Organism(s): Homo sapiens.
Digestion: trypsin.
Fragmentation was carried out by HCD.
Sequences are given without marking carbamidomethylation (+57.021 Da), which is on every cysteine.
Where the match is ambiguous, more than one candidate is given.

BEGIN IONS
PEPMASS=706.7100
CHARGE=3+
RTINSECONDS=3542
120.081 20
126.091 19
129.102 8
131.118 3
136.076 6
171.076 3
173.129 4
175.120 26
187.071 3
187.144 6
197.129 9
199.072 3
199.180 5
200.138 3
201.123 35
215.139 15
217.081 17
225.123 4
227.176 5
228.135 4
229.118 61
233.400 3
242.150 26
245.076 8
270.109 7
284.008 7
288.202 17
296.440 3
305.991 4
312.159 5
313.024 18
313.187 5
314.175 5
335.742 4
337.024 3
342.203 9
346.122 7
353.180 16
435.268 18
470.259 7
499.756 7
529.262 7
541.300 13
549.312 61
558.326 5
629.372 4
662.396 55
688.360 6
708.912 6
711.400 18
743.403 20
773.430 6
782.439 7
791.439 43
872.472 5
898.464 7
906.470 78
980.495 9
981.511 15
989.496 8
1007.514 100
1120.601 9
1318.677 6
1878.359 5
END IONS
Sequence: VELQAK[Acetyl]ADTLTDEINFLR, 0.99
Mods: acetylation on K6 | Monoisotopic mass: 2117.1004 Da | Share of listed intensity explained: 79% | Residues whose order the peaks leave open: V1-E2, D8-T9
Marked peaks: 120.08 immonium F; 126.09 immonium K(ac)-NH3; 175.12 y1; 187.07 int(AD); 187.14 int(TL-CO); 197.13 int(TL-H2O); 199.07 int(DT-H2O); 200.14 int(IN-CO); 201.12 a2; 215.14 int(TL); 217.08 int(DT); 228.14 int(IN); 229.12 b2; 242.15 int(LQ); 245.08 int(DE); 288.20 y2; 313.19 int(LQA); 342.20 b3; 346.12 int(TDE); 435.27 y3; 470.26 b4; 499.76 b9²⁺; 541.30 b5; 549.31 y4; 662.40 y5; 711.40 b6; 773.43 y6-H2O; 782.44 b7; 791.44 y6; 906.47 y7; 980.50 b9-H2O; 989.50 y8-H2O; 1007.51 y8; 1120.60 y9; 1318.68 y11-H2O